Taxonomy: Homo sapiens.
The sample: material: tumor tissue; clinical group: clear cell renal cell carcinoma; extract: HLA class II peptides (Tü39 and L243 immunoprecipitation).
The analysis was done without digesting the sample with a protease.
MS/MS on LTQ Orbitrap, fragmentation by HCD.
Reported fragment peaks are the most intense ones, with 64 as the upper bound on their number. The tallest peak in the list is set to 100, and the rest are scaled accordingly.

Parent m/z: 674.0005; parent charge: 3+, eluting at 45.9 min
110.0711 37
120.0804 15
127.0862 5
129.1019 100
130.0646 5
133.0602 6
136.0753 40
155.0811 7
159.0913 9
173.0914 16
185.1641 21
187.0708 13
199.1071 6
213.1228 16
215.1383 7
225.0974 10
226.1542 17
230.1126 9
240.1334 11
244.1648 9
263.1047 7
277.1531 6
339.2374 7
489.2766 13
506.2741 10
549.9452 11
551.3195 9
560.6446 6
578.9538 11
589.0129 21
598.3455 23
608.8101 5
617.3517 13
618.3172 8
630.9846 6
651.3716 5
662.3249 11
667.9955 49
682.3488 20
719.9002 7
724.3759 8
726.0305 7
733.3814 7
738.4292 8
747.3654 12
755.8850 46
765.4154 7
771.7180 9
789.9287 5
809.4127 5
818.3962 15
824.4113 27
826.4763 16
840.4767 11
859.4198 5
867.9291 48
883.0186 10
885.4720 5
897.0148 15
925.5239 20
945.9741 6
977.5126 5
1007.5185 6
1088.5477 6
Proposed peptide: EGVSHFFRELAEEKREG 0.99
Chemical formula: C88H134N26O29; Calculated mass: 2018.9810 Da; Precursor error: -0.7 ppm; Matched intensity: 37%; Backbone bonds with an ion: 11 of 16; Precursor neutral mass: 2018.980 Da
Peak identities:
| m/z | ion |
|---|---|
| 110.07 | imm(H) |
| 120.08 | imm(F) |
| 187.07 | b_2 |
| 489.28 | y_4 |
| 578.95 | y_14(3+) |
| 608.81 | y_10(2+) |
| 618.32 | y_5 |
| 630.98 | y_16(3+) |
| 668.00 | p-H2O(3+) |
| 682.35 | y_11(2+) |
| 747.37 | y_6 |
| 755.89 | y_12(2+) |
| 818.40 | y_7 |
| 824.41 | y_13(2+) |
| 859.42 | y_14-NH3(2+) |
| 867.93 | y_14(2+) |
| 945.97 | y_16(2+) |